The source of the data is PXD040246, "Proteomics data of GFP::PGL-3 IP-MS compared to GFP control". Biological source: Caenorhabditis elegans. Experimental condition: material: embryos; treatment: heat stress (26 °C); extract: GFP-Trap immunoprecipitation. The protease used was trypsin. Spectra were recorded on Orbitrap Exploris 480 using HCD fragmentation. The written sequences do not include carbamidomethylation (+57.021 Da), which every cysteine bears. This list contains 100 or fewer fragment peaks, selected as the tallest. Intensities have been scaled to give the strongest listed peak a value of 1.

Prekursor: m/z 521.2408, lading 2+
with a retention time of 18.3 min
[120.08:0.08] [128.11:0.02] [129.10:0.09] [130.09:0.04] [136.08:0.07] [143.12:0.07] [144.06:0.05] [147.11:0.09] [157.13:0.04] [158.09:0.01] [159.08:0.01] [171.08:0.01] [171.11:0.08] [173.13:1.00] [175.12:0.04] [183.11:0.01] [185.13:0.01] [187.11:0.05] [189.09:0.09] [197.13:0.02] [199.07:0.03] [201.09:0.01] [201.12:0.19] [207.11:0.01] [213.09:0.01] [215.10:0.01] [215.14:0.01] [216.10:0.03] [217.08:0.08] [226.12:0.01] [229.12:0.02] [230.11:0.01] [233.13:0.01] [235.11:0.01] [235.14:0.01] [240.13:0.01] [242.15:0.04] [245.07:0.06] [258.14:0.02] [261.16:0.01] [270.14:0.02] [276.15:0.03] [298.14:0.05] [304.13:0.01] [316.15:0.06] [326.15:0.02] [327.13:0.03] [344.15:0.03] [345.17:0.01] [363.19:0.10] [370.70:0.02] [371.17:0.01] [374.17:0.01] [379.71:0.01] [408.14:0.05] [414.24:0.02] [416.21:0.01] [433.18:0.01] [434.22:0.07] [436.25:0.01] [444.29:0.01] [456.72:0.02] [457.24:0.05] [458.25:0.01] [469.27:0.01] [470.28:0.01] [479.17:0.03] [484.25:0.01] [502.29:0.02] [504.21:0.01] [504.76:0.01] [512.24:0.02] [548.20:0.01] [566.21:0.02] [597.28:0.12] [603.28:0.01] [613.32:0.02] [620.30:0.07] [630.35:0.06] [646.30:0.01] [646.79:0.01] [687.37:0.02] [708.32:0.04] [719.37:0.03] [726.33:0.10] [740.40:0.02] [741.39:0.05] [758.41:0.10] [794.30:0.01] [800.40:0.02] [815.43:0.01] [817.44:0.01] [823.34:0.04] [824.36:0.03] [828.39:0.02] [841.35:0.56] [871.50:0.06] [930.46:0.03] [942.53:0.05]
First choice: SLDEYASEK
Confidence: 0.99
Calculated mass: 1040.4662 Da; Mass error: +0.8 ppm; Share of listed intensity explained: 64%; Bond coverage: 7 of 8; Observed mass: 1040.467 Da; Order taken from the database: S1-L2
Fragment ions: a2+ (173.13), y7+ (841.35), b2+ (201.12), y5+ (597.28), y3+ (363.19), y6+ (726.33), y1-H2O+ (129.10), y1+ (147.11), int SE-CO (189.09), int SE (217.08), y4+ (434.22), imm(Y) (136.08), int DE (245.07), b3+ (316.15), int DEY (408.14), b3-H2O+ (298.14), y7-H2O+ (823.34), y6-H2O+ (708.32), y1-NH3+ (130.09), int SE-H2O (199.07), int DEYA (479.17), y2+ (276.15), int LD (229.12), y2-H2O+ (258.14), int YA-CO (207.11), y3-H2O+ (345.17), y4-H2O+ (416.21), int YA (235.11), int AS (159.08), b2-H2O+ (183.11)